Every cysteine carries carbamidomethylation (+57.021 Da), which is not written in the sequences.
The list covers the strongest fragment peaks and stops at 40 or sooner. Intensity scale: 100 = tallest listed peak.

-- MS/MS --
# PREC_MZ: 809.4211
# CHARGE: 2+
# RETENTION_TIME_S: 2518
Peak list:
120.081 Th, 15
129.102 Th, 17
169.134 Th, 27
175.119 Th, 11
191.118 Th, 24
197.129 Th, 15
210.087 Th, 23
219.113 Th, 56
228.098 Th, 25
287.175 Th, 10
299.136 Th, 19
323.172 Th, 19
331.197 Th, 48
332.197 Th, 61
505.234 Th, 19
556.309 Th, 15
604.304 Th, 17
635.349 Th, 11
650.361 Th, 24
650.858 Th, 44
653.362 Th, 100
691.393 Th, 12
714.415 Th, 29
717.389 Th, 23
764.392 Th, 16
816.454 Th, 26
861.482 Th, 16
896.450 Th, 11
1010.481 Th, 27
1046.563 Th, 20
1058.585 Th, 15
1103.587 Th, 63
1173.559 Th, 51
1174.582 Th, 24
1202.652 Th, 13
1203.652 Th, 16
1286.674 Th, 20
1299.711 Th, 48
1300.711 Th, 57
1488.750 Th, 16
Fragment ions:
  331.197 y3
  556.309 y5
  653.362 y6
  896.450 y8
  1010.481 y9
  1173.559 y10
  219.113 b2
  332.197 b3
  129.102 y1-H2O
  635.349 y6-H2O
  764.392 y7-NH3
  191.118 a2
  323.172 internal-QPP
  120.081 imm(F)
Interpretation: AFLLYNDQPPQPSK
Reliability: 0.99
PTMs: none; Matched intensity: 43%; Cleavages seen: 8 of 13; Species: Homo sapiens; Order taken from the database: A1-F2, D7-Q8, P10-Q11, P12-K14

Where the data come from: Sample organism: Homo sapiens. Ion dissociation was performed by HCD.